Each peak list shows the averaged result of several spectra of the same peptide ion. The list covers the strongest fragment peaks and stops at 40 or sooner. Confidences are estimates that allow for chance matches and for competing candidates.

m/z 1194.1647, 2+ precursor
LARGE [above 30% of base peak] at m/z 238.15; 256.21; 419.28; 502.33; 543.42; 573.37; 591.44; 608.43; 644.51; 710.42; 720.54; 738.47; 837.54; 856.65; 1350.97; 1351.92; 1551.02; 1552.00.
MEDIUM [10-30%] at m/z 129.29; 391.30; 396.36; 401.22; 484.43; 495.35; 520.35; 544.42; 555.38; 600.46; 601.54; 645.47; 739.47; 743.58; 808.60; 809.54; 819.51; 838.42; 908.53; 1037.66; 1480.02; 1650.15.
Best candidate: PGTYTAFVAEPAGVAVLVTPSVLK 99%
Modifications: none; Molecular formula: C112H179N25O32; Theoretical neutral mass: 2386.3148 Da; Matched intensity: 82%; Backbone bonds with an ion: 12 of 23
Ions assigned: y5 at 543.42, y6 at 644.51, y7 at 743.58, y8 at 856.65, y14 at 1350.97, y15 at 1480.02, y16 at 1551.02, y17 at 1650.15, b3 at 256.21, b4 at 419.28, b5 at 520.35, b6 at 591.44, b7 at 738.47, b8 at 837.54, b9 at 908.53, b10 at 1037.66, y1-H2O at 129.29, b3-H2O at 238.15, b4-H2O at 401.22, b5-H2O at 502.33, b6-H2O at 573.37, b8-H2O at 819.51, a4 at 391.30, a7 at 710.42, a8 at 809.54, y5 M+1 at 544.42, y6 M+1 at 645.47, b7 M+1 at 739.47, b8 M+1 at 838.42, y14 M+1 at 1351.92, y16 M+1 at 1552.00

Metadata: The sample under study is from Zea mays. For these spectra the fragmentation method was HCD. Low-resolution MS/MS; allow 0.5 m/z on fragment masses.